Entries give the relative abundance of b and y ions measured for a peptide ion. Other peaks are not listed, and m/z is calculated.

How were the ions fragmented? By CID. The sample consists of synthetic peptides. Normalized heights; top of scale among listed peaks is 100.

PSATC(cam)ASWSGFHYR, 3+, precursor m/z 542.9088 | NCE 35
<pre>
169.595 / 1 [y2^2]
175.119 / 4 [y1]
185.092 / 7 [b2]
238.124 / 7 [y3^2]
256.129 / 7 [b3]
311.658 / 3 [y4^2]
338.182 / 16 [y2]
340.169 / 11 [y5^2]
357.177 / 8 [b4]
383.685 / 24 [y6^2]
475.241 / 21 [y3]
476.725 / 17 [y7^2]
517.208 / 10 [b5]
520.241 / 18 [y8^2]
555.759 / 11 [y9^2]
588.245 / 10 [b6]
622.310 / 14 [y4]
635.775 / 27 [y10^2]
645.272 / 14 [b12^2]
675.277 / 20 [b7]
679.331 / 36 [y5]
686.299 / 37 [y11^2]
721.817 / 97 [y12^2]
726.804 / 6 [b13^2]
765.333 / 100 [y13^2]
766.363 / 46 [y6]
861.356 / 3 [b8]
952.442 / 9 [y7]
1005.409 / 3 [b10]
1039.474 / 6 [y8]
1110.512 / 2 [y9]
</pre>

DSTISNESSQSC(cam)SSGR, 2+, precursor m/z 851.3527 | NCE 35
<pre>
304.114 / 5 [b3]
319.172 / 9 [y3]
406.204 / 22 [y4]
417.198 / 9 [b4]
504.230 / 5 [b5]
566.235 / 30 [y5]
618.273 / 4 [b6]
643.257 / 7 [y12^2]
653.267 / 86 [y6]
699.799 / 21 [y13^2]
747.316 / 31 [b7]
750.323 / 18 [y14^2]
781.326 / 32 [y7]
793.839 / 3 [y15^2]
834.348 / 27 [b8]
868.358 / 49 [y8]
921.380 / 6 [b9]
955.390 / 83 [y9]
1049.438 / 21 [b10]
1084.432 / 27 [y10]
1136.470 / 12 [b11]
1198.475 / 37 [y11]
1285.507 / 100 [y12]
1296.501 / 10 [b12]
1383.533 / 6 [b13]
1398.591 / 3 [y13]
1470.565 / 7 [b14]
1527.586 / 2 [b15]
</pre>

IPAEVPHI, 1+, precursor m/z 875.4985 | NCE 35
<pre>
269.161 / 9 [y2]
366.214 / 100 [y3]
411.224 / 7 [b4]
465.282 / 9 [y4]
510.292 / 48 [b5]
594.325 / 16 [y5]
607.345 / 2 [b6]
665.362 / 16 [y6]
744.404 / 32 [b7]
762.414 / 21 [y7]
</pre>

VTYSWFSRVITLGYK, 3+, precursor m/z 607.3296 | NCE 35
<pre>
201.123 / 4 [b2]
367.198 / 1 [y3]
475.295 / 1 [y8^2]
514.253 / 3 [b8^2]
518.811 / 2 [y9^2]
563.788 / 5 [b9^2]
581.329 / 7 [y5]
592.345 / 6 [y10^2]
685.385 / 8 [y11^2]
694.413 / 6 [y6]
728.901 / 16 [y12^2]
793.482 / 3 [y7]
810.433 / 100 [y13^2]
860.956 / 17 [y14^2]
1126.568 / 1 [b9]
</pre>